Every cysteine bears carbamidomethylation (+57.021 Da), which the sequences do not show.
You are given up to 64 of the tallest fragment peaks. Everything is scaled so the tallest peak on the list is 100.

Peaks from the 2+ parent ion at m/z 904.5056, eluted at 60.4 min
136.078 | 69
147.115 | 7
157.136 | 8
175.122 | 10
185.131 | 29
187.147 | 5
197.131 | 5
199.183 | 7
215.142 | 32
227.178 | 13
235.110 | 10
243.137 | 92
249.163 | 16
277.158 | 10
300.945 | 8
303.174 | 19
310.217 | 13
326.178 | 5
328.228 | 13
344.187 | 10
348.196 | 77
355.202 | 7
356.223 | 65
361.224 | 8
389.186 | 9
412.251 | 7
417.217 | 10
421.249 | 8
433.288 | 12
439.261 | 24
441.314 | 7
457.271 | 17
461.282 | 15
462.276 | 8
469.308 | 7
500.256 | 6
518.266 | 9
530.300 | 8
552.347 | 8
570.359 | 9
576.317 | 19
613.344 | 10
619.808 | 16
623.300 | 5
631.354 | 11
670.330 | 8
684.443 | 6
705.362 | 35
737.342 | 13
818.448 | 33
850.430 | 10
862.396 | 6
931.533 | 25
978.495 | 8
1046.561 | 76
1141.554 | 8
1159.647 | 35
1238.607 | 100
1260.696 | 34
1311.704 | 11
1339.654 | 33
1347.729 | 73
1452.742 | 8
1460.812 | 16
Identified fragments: 175.122 = y1, 361.224 = y3, 462.276 = y4, 576.317 = y5, 705.362 = y6, 818.448 = y7, 931.533 = y8, 1046.561 = y9, 1159.647 = y10, 1260.696 = y11, 1347.729 = y12, 1460.812 = y13, 185.131 = b2, 348.196 = b3, 461.282 = b4, 530.300 = b5-H2O, 631.354 = b6-H2O, 157.136 = a2, 433.288 = a4, 187.147 = int. TI-CO, 197.131 = int. TI-H2O, 199.183 = int. LL-CO, 215.142 = int. TI, 227.178 = int. LL, 235.110 = int. AY, 249.163 = int. YL-CO, 277.158 = int. YL, 136.078 = imm Y
Call: IAYLSTIDLLENTSVR [99%]
Formula: C80H134N20O27
Mass error: +13.2 ppm
Share of listed intensity explained: 54%
Bond coverage: 13 of 15
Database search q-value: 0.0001
Residues the ladder does not order: I1-A2, S14-V15
Likely also present: IELLTPYQINMDMVK (2+, m/z 904.48): 147.115 = y1, 243.137 = b2, 356.223 = b3, 469.308 = b4, 570.359 = b5, 623.300 = y5, 737.342 = y6, 850.430 = y7, 1141.554 = y9, 1238.607 = y10, 1339.654 = y11, 1452.742 = y12

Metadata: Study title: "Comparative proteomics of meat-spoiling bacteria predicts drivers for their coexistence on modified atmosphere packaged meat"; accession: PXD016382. Proteins were digested with trypsin. MS instrument: Q Exactive HF-X | fragmentation: HCD.